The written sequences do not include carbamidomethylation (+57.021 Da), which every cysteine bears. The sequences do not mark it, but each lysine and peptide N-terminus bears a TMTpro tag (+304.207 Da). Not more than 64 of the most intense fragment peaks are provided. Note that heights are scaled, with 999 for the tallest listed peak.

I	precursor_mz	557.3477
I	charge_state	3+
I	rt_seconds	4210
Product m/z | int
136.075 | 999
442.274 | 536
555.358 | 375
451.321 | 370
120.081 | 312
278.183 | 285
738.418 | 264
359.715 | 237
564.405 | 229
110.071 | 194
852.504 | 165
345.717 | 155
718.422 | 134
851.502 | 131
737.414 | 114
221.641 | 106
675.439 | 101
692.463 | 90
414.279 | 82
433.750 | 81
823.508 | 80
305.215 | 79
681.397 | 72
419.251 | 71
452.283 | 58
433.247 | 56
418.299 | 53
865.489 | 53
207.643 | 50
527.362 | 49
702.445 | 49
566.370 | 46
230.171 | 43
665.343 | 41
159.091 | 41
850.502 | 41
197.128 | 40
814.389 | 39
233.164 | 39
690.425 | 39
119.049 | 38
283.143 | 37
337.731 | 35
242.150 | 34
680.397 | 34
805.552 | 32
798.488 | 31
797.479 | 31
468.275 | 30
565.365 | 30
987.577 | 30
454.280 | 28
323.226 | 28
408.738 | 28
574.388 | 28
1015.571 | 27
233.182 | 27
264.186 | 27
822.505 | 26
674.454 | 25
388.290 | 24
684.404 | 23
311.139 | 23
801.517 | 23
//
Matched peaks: y1 +K = 451.321 | y2 +L = 564.405 | y3 +Q = 692.463 | y4 +L = 805.552 | b1 +H = 442.274 | b1++ = 221.641 | b2 +L = 555.358 | b2++ = 278.183 | b3 +Y = 718.422 | b3++ = 359.715 | b4 +F = 865.489 | b4++ = 433.247 | y3-H2O = 674.454 | y3-NH3 = 675.439 | a1 = 414.279 | a2 = 527.362 | a3 = 690.425 | int(LQ) = 242.150 | int(YF-CO) = 283.143 | int(YF) = 311.139 | immonium H = 110.071 | immonium F = 120.081 | immonium Y = 136.075 | cleaved tag = 305.215
Potential peptides:
1. HLYFLQLK (confidence 99%)
Modifications: only the fixed ones
Elemental formula: C69[13C]14H130N14[15N]4O17
Precursor mass error: +0.0 ppm
Precursor neutral mass: 1669.021 Da
Stretches of unproven order: none

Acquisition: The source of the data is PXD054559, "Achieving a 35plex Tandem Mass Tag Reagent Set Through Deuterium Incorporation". The sample under study is from Homo sapiens. Digestion was done with trypsin. Fragmented by HCD.